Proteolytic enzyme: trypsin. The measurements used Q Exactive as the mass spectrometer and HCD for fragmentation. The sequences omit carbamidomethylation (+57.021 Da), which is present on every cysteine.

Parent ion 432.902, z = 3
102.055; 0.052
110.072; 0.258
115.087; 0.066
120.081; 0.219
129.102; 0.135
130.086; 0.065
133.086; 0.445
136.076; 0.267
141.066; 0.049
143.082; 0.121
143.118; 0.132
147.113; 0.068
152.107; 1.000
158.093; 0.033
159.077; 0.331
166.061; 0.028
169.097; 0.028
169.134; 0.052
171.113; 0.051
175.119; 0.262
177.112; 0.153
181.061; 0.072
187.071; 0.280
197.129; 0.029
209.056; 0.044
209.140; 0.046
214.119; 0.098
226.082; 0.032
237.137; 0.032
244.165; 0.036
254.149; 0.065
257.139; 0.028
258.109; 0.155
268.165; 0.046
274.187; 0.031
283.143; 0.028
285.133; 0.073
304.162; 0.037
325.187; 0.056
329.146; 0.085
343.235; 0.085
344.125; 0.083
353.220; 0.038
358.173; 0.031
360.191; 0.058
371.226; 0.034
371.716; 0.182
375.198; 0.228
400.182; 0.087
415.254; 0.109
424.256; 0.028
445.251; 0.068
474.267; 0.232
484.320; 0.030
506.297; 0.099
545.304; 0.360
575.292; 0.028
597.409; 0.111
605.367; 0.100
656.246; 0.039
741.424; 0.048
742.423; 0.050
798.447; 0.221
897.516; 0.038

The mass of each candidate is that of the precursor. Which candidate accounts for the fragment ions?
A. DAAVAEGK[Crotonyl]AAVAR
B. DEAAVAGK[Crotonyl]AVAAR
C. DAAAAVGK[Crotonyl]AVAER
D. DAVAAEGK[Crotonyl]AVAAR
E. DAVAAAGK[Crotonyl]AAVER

Candidate C, DAAAAVGK[Crotonyl]AVAER. The matched b and y ions number 3 for A, 1 for B, 12 for C, 2 for D and 7 for E.

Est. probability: 0.99
Fragment matches:
- y5+, 545.304
- a2+, 159.077
- b2+, 187.071
- y1+, 175.119
- y4+, 474.267
- y3+, 375.198
- y7+, 798.447
- b3+, 258.109
- AAA internal, 214.119
- b5+, 400.182
- b4+, 329.146
- GK[Crotonyl]A internal, 325.187
- imm(E), 102.055
- y6+, 741.424
- VGK[Crotonyl] internal, 353.220
- y8+, 897.516
- y2+, 304.162
- y1-NH3+, 158.093
- y3-NH3+, 358.173
- AVGK[Crotonyl] internal, 424.256